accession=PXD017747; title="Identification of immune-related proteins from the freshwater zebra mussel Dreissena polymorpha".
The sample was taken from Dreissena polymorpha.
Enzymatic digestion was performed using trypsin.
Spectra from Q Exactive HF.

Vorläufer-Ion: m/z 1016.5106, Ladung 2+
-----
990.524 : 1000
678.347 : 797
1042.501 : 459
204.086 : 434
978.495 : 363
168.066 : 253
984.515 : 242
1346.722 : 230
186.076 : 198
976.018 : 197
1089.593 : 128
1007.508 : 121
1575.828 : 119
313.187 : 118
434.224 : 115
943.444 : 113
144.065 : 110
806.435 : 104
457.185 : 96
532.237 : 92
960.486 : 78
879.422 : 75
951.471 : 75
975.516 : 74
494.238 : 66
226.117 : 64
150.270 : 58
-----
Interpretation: M[Oxidation]ATHTQGTVVPSKPFSAEK (confidence 0.90)
PTMs: oxidation on M1
Calculated mass: 2031.0095 Da
Precursor error: -1.4 ppm
Backbone bonds with an ion: 7 of 18
Observed mass: 2031.007 Da
Annotation:
| m/z | ion |
|---|---|
| 434.224 | y4 |
| 678.347 | y6 |
| 806.435 | y7 |
| 990.524 | y9 |
| 1089.593 | y10 |
| 1346.722 | y13 |
| 1575.828 | y15 |
| 457.185 | b4 |
| 943.444 | b9 |
| 1042.501 | b10 |
| 494.238 | b5-CH4SO |
| 978.495 | b10-CH4SO |
| 984.515 | parent-CH4SO++ |
| 1007.508 | parent-H2O++ |
| 313.187 | PSK internal |
| 532.237 | PFSAE internal |